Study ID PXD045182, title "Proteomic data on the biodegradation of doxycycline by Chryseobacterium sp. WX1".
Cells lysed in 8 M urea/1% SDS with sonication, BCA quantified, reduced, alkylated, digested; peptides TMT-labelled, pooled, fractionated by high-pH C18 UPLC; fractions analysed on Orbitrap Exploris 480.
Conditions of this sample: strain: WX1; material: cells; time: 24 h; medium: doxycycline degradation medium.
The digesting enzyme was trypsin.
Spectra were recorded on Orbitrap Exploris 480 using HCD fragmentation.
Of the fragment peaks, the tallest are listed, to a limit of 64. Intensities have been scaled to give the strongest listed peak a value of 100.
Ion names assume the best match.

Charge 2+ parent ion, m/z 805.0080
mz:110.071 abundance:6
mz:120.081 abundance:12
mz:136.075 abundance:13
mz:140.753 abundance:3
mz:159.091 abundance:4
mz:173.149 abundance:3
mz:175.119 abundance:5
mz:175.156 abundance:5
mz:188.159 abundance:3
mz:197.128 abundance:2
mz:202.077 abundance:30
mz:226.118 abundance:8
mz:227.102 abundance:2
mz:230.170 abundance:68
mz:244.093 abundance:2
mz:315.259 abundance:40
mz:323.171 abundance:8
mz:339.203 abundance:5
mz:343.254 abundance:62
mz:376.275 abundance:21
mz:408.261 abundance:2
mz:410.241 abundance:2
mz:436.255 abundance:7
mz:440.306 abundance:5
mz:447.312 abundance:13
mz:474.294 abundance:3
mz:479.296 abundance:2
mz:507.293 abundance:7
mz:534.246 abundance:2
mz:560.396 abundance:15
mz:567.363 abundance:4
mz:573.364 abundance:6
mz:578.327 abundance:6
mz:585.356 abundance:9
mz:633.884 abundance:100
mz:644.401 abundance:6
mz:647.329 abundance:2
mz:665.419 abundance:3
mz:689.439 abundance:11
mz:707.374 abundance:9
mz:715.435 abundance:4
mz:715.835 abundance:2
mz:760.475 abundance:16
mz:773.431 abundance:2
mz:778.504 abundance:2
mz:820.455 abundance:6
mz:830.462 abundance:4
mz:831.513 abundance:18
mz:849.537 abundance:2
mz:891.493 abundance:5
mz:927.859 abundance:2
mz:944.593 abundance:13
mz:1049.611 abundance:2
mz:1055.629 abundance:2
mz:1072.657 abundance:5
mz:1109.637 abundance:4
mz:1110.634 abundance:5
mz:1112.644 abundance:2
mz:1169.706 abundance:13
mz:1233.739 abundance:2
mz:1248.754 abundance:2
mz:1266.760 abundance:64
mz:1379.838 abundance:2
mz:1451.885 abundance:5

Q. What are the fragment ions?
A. 376.275 is y1 +K[TMT6plex], 447.312 is y2 +A, 560.396 is y3 +L, 689.439 is y4 +E, 760.475 is y5 +A, 831.513 is y6 +A, 944.593 is y7 +I, 1072.657 is y8 +Q, 1169.706 is y9 +P, 585.356 is y9^2, 1266.760 is y10 +P, 633.884 is y10^2, 343.254 is b1 +[TMT6plex]-I, 440.306 is b2 +P, 665.419 is b4 +PQ, 778.504 is b5 +I, 849.537 is b6 +A, 1049.611 is b8 +AE, 1233.739 is b10 +LA, 1055.629 is y8-17, 1248.754 is y10-18, 315.259 is a1, 226.118 is int. PQ, 323.171 is int. PPQ, 339.203 is int. PQI, 410.241 is int. PQIA, 436.255 is int. PPQI, 507.293 is int. PPQIA, 578.327 is int. PPQIAA, 230.170 is whole tag

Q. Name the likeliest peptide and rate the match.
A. [TMT6plex]-IPPQIAAELAK[TMT6plex] (prob. 99%)

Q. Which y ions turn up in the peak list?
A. y1, y2, y3, y4, y5, y6, y7, y8, y9 and y10.

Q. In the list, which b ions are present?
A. b1, b2, b4, b5, b6, b8 and b10.

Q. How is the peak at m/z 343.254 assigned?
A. mz=343.254; ion=b1; description=the first residue (I), charge 1+